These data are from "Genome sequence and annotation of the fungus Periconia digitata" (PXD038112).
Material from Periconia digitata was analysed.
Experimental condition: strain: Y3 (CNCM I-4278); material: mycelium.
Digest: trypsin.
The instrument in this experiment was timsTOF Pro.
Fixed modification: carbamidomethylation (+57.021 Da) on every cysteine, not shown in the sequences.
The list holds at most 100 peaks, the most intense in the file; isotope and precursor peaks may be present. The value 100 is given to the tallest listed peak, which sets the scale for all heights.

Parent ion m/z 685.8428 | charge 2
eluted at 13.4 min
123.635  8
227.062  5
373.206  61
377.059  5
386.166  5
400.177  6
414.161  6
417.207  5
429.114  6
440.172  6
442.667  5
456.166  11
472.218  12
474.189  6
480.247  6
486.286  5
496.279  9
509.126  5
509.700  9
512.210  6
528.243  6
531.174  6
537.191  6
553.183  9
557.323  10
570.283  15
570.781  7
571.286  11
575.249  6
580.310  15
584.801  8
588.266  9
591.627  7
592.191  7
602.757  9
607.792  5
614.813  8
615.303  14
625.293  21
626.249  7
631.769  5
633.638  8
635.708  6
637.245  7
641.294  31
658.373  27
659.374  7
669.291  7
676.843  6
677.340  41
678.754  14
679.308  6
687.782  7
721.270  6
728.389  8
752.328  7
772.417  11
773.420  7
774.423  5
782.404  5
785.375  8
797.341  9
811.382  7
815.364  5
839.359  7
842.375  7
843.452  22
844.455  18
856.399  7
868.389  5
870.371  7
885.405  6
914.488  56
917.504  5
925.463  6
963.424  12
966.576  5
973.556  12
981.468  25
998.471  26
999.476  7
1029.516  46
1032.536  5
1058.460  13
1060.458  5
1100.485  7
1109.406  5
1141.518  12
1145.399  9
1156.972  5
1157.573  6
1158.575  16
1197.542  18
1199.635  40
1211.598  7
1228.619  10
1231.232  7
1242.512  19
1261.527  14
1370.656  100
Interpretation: AAAQDAANTALPEK
Estimated confidence: very strong, 99%
Alternative assignments: -
Calculated monoisotopic mass: 1369.6838 Da
Error: -9.3 ppm
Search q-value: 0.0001
Organism: Periconia digitata
Measured neutral mass: 1369.671 Da
Cleavage: one end was not made by the enzyme
Order not fixed by the main ion series: P12-K14
Peaks accounted for: 373.206 = y3 | 486.286 = y4 | 557.323 = y5 | 658.373 = y6 | 772.417 = y7 | 843.452 = y8 | 914.488 = y9 | 1029.516 = y10 | 1157.573 = y11 | 1228.619 = y12 | 614.813 = y12^2 | 528.243 = b6 | 885.405 = b10 | 998.471 = b11 | 570.283 = y11-H2O^2 | 1211.598 = y12-NH3 | 440.172 = b5-NH3 | 797.341 = b9-NH3 | 868.389 = b10-NH3 | 981.468 = b11-NH3 | 676.843 = precursor-H2O^2 | 677.340 = precursor-NH3^2 | 386.166 = int. AAQD | 570.781 = y11-H2O^2 isotope | 659.374 = y6 isotope | 773.420 = y7 isotope | 774.423 = y7 2nd isotope | 844.455 = y8 isotope | 999.476 = b11 isotope